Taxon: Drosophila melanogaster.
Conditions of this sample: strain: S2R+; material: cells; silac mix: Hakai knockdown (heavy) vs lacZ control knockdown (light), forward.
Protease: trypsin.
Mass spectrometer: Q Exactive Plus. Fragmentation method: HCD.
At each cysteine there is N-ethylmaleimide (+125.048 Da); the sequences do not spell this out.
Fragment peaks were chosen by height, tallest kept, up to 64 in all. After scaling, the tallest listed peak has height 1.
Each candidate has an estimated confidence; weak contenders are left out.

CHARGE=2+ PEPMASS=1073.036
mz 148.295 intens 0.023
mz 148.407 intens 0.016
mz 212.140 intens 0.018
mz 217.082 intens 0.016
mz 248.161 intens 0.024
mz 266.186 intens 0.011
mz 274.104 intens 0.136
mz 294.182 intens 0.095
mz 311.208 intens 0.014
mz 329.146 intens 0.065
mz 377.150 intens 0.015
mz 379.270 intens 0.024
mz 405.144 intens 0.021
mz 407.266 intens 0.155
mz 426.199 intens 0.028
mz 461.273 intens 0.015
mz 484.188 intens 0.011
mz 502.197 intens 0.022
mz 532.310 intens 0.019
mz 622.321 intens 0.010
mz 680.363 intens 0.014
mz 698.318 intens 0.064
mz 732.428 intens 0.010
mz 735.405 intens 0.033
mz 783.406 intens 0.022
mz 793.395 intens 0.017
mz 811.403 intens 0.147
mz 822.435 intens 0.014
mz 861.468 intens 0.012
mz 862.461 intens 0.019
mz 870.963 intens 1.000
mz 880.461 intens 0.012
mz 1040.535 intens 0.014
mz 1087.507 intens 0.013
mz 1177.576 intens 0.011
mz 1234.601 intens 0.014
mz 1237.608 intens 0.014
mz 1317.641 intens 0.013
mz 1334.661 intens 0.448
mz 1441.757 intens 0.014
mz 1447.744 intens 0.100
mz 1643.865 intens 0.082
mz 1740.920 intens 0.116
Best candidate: SEGMPPVIPNFDESLANVTK
Match confidence: 99%
Lower-ranked matches: n/a
PTMs: none | Chemical formula: C94H149N23O32S | Calculated monoisotopic mass: 2144.0460 Da
Matched peaks: {"b2": 217.082, "y2": 248.161, "b3": 274.104, "int. PPV": 294.182, "a4": 377.150, "b4": 405.144, "int. PPVI": 407.266, "y4": 461.273, "b5-18": 484.188, "b5": 502.197, "y5": 532.310, "b7": 698.318, "y7": 732.428, "a8": 783.406, "b8-18": 793.395, "b8": 811.403, "y15^2+": 822.435, "y8": 861.468, "y16^2+": 870.963, "y11": 1237.608, "y12-17": 1317.641, "y12": 1334.661, "y13": 1447.744, "y15": 1643.865, "y16": 1740.920}